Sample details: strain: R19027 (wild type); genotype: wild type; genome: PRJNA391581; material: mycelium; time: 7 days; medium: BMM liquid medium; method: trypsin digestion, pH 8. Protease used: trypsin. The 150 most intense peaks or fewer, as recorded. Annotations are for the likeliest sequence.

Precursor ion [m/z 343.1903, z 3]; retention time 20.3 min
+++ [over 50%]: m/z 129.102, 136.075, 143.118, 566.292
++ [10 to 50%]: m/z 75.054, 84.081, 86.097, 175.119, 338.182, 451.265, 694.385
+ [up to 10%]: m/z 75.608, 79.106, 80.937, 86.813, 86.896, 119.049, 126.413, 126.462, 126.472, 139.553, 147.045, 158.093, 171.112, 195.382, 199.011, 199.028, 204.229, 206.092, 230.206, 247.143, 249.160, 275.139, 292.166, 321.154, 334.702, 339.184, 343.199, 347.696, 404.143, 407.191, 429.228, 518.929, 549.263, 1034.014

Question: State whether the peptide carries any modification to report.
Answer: No, none.

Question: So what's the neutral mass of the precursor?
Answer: The calculation (m/z − 1.00728) × 3 returns 1026.549 Da.

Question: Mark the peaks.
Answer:
175.119	y1
338.182	y2
451.265	y3
566.292	y4
694.385	y5
347.696	y5++
429.228	y6++
171.112	b2
158.093	y1-NH3
321.154	y2-NH3
549.263	y4-NH3
275.139	y4-NH3++
143.118	a2
292.166	internal YK
407.191	internal YKD
84.081	imm K-NH3
86.097	imm L/I
136.075	imm Y
339.184	y2 iso1

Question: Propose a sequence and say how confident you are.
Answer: GIYKDLYR
Est. probability: 0.99